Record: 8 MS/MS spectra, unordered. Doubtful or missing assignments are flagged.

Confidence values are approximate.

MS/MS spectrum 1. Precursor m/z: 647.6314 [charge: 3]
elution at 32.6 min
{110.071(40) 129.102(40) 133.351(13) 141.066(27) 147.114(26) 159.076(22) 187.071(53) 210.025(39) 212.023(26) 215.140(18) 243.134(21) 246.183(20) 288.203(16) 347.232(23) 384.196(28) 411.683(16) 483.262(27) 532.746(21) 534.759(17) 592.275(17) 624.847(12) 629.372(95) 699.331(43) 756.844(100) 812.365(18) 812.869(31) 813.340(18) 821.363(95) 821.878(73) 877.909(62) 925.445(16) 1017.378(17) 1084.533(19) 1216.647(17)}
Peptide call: GELEDTLDSTNAQQELR, carrying a sodium ion in place of a proton (+21.982 Da) at an undetermined site
P(correct): 35%
Peak annotations: 159.08 = a2 | 187.07 = b2 | 215.14 = internal TL | 243.13 = internal EL | 288.20 = y2 | 534.76 = y9 2+ | 592.28 = y10 2+ | 699.33 = y12 2+ | 756.84 = y13 2+ | 812.37 = y14-H2O 2+ | 812.87 = y14-NH3 2+ | 821.36 = y14 2+ | 877.91 = y15 2+

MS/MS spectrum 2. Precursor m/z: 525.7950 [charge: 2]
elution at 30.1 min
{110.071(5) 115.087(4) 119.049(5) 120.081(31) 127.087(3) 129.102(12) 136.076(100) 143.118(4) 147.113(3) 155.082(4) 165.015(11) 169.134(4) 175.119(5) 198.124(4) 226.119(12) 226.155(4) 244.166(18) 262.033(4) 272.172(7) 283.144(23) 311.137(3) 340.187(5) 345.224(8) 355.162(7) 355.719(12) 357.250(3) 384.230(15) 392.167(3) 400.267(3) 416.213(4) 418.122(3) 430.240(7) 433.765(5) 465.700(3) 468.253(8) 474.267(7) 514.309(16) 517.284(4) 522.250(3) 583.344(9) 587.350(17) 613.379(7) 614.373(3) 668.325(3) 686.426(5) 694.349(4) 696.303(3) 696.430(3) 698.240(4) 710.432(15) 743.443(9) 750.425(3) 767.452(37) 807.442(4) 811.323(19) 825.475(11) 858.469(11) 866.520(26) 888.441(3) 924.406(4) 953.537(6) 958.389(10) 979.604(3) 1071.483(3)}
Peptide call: PQELPELPK
P(correct): 99%
Monoisotopic mass: 1049.5757 Da
Error: -0.3 ppm
Explained intensity: 16%
From protein: Protein SON (SON, P18583)
Position in protein: 358-366
Order not shown by the fragments: P5-E6
Peak annotations: 129.10 = y1-H2O | 147.11 = y1 | 198.12 = a2 | 226.12 = b2 | 226.16 = y2-H2O | 244.17 = y2 | 355.16 = b3 | 357.25 = y3 | 517.28 = prec-NH3 2+ | 583.34 = y5 | 694.35 = b6 | 696.43 = y6 | 825.48 = y7 | 953.54 = y8

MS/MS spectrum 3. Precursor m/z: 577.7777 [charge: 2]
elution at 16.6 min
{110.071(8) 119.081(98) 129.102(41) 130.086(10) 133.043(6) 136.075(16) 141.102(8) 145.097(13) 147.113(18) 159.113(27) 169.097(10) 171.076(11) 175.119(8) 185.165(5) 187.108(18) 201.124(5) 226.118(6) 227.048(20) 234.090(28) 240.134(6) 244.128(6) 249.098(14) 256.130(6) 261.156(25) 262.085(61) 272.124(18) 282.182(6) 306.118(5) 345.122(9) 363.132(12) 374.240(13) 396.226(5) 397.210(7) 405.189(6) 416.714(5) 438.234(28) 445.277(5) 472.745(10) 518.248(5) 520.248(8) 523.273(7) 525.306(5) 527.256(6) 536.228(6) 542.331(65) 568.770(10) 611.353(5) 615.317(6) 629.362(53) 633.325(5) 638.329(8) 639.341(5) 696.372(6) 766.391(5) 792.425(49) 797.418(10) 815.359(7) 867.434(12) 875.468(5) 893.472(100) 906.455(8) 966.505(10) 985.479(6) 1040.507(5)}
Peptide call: TC(cam)TYSPALNK
P(correct): 99%
Monoisotopic mass: 1153.5438 Da
Error: -2.5 ppm
Explained intensity: 60%
From protein: Cellular tumor antigen p53 (TP53, P04637)
Position in protein: 123-132
Order not shown by the fragments: none
Peak annotations: 129.10 = y1-H2O | 130.09 = y1-NH3 | 133.04 = imm. C(cam) | 136.08 = imm. Y | 141.10 = internal PA-CO | 147.11 = y1 | 169.10 = internal PA | 234.09 = a2 | 244.13 = y2-NH3 | 256.13 = internal SPA | 261.16 = y2 | 262.09 = b2 | 282.18 = internal PAL | 345.12 = b3-H2O | 363.13 = b3 | 374.24 = y3 | 396.23 = internal PALN | 438.23 = y8-H2O 2+ | 445.28 = y4 | 518.25 = y9-H2O 2+ | 525.31 = y5-NH3 | 527.26 = y9 2+ | 542.33 = y5 | 568.77 = prec-H2O 2+ | 611.35 = y6-H2O | 629.36 = y6 | 792.43 = y7 | 875.47 = y8-H2O | 893.47 = y8

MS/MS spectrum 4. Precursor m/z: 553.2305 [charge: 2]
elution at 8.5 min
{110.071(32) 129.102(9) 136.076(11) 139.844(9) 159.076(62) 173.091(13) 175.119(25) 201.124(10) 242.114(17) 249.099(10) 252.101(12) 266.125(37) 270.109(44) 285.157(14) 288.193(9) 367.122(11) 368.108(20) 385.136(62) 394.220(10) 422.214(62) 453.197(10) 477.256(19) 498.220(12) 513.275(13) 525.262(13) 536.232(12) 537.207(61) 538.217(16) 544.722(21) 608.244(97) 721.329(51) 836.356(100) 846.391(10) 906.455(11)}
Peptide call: (+26)-DQDLASC(cam)DR
P(correct): 85%
Monoisotopic mass: 1104.4506 Da
Error: -3.7 ppm
Explained intensity: 64%
From protein: Putative RNA-binding protein Luc7-like 2 (LUC7L2, Q9Y383)
Position in protein: 342-350
Order not shown by the fragments: D1-Q2, S6-D8
Peak annotations: 159.08 = internal AS | 175.12 = y1 | 242.11 = a2 | 252.10 = b2-H2O | 270.11 = b2 | 367.12 = b3-H2O | 368.11 = b3-NH3 | 385.14 = b3 | 498.22 = b4 | 537.21 = y4 | 544.72 = prec-NH3 2+ | 608.24 = y5 | 721.33 = y6 | 836.36 = y7

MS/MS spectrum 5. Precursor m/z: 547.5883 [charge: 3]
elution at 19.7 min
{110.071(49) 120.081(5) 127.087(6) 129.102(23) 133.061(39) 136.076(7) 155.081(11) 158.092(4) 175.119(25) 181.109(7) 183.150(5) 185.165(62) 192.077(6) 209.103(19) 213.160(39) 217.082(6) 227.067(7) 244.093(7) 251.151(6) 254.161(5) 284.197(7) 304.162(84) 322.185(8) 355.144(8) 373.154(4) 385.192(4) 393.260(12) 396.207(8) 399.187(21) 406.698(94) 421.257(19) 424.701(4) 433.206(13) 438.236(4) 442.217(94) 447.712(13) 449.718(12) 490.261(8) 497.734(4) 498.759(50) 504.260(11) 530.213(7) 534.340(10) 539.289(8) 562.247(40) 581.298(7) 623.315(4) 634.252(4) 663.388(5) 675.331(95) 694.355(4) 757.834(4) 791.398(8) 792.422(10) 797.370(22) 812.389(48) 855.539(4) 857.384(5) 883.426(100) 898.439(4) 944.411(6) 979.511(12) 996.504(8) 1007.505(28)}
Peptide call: RPHDYQPLPGMSEN
P(correct): 70%
Peak annotations: 110.07 = imm. H | 133.06 = y1 | 136.08 = imm. Y | 244.09 = y2-H2O | 254.16 = b2 | 399.19 = b6 2+ | 447.71 = b7 2+ | 504.26 = b8 2+ | 581.30 = b10 2+ | 634.25 = y6 | 797.37 = b6 | 979.51 = a8 | 1007.51 = b8

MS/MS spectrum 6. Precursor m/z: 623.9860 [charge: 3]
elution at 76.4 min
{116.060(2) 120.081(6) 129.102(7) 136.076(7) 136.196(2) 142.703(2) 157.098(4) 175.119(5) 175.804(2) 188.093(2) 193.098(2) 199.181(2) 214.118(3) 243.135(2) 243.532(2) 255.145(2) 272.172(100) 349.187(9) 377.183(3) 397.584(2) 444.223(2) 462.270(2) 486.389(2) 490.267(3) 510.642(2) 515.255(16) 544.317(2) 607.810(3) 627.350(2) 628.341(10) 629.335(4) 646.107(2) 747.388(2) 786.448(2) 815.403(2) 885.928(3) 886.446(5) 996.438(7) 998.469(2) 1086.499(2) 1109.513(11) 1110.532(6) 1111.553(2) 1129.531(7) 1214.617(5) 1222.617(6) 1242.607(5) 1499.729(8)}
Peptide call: VGGYILGEFGNLIAGDPR plus a sodium ion in place of a proton (+21.982 Da), site not determined
P(correct): 90%
Peak annotations: 120.08 = imm. F | 129.10 = a2 | 136.08 = imm. Y | 157.10 = b2 | 175.12 = y1 | 214.12 = b3 | 255.15 = y2-NH3 | 272.17 = y2 | 349.19 = a4 | 377.18 = b4 | 444.22 = y4 | 462.27 = a5 | 490.27 = b5 | 515.26 = y5 | 628.34 = y6 | 747.39 = y14 2+ | 885.93 = y17 2+ | 1129.53 = b11 | 1214.62 = a12 | 1242.61 = b12

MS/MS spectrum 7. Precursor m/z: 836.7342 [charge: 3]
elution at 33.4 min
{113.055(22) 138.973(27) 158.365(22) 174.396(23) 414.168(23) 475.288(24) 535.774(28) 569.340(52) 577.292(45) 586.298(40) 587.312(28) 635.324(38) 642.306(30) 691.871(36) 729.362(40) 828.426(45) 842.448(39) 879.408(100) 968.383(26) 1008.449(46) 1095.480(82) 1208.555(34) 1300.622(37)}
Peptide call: RAELVC(cam)LNNTEISEN(deam)SSDLSQK
P(correct): 80%
Peak annotations: 475.29 = y4 | 535.77 = b9 2+ | 569.34 = b5 | 577.29 = b10-H2O 2+ | 586.30 = b10 2+ | 642.31 = b11-NH3 2+ | 729.36 = b6 | 842.45 = b7 | 879.41 = y8 | 1008.45 = y9 | 1095.48 = y10 | 1208.56 = y11 | 1300.62 = b11

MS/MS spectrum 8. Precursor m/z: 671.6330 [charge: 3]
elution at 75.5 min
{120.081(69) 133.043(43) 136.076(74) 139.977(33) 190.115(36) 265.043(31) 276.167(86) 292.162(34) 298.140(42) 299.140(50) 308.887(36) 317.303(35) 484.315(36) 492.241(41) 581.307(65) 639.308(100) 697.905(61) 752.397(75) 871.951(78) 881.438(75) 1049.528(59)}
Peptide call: YYLC(cam)GFC(cam)PAELFTN(deam)TR
P(correct): 90%
Monoisotopic mass: 2011.8808 Da
Error: -1.8 ppm
Explained intensity: 62%
From protein: Luc7-like protein 3 (LUC7L3, O95232)
Position in protein: 37-52
Order not shown by the fragments: Y1-C7, P8-A9, T13-N14, T15-R16
Peak annotations: 120.08 = imm. F | 133.04 = imm. C(cam) | 136.08 = imm. Y | 276.17 = y2 | 298.14 = internal PAE | 299.14 = a2 | 492.24 = y4 | 639.31 = y5 | 752.40 = y6 | 881.44 = y7 | 1049.53 = y9

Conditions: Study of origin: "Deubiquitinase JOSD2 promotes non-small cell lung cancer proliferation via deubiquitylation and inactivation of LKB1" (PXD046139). The biological source of the sample is Homo sapiens. Sample conditions: material: cell lysate affinity pull-down. The peptides result from digestion with trypsin. Instrument: Q Exactive Plus; fragmentation: HCD.